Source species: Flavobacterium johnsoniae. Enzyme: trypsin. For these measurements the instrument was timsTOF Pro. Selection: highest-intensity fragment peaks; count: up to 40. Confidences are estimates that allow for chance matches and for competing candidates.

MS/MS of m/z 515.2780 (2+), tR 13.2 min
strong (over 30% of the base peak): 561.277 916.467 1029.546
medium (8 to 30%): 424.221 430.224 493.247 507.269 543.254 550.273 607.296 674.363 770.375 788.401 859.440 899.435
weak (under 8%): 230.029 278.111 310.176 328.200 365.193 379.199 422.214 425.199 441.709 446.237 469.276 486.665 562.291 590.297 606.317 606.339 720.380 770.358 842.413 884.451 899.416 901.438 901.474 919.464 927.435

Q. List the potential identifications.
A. IGANIHNYK (prob. 99%)

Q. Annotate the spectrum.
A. y8 916.467; parent 1029.546; y4 561.277; y8-NH3 899.435; y5 674.363; y7++ 430.224; y6 788.401; y7 859.440; y3 424.221; internal NIH 365.193; y2 310.176; b5 469.276; b7 720.380; b6 606.339; y7-NH3 842.413

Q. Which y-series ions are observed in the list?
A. y2, y3, y4, y5, y6, y7 and y8.